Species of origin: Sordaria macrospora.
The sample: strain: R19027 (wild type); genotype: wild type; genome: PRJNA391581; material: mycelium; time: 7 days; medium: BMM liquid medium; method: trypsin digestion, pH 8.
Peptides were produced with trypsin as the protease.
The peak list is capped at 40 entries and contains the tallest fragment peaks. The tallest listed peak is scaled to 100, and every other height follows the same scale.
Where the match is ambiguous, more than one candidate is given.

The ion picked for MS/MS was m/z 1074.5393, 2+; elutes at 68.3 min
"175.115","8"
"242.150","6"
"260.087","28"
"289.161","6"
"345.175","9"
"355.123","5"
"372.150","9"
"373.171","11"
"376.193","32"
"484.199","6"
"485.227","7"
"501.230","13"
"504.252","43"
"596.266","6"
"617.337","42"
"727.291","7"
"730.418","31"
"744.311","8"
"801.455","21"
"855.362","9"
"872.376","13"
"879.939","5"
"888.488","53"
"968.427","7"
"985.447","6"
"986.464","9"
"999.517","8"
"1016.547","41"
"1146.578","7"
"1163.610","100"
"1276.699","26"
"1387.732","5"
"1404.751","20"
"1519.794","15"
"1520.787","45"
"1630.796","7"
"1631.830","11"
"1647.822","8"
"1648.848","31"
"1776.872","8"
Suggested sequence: SGDLQQDQIFQSALLQSNR
Match confidence: 99%
Alternatives: none
Mods: none | Molecular formula: C90H146N28O33 | Mass error: +1.6 ppm | Share of listed intensity explained: 79% | Backbone bonds with an ion: 15 of 18 | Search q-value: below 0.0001 | From protein: t-SNARE coiled-coil homology domain-containing protein (SMACR_07823, A0A8S8ZLB6) | Protein's organism: Sordaria macrospora | Stretches of unproven order: S1-D3, N18-R19
Fragment matches: 242.150 = int(LQ); 260.087 = b3; 289.161 = y2; 345.175 = a4; 372.150 = int(QQD); 373.171 = b4; 376.193 = y3; 484.199 = b5-NH3; 501.230 = b5; 504.252 = y4; 617.337 = y5; 727.291 = b7-NH3; 730.418 = y6; 744.311 = b7; 801.455 = y7; 872.376 = b8; 879.939 = y15-NH3^2+; 888.488 = y8; 968.427 = b9-NH3; 985.447 = b9; 999.517 = y9-NH3; 1016.547 = y9; 1146.578 = y10-NH3; 1163.610 = y10; 1276.699 = y11; 1387.732 = y12-NH3; 1404.751 = y12; 1519.794 = y13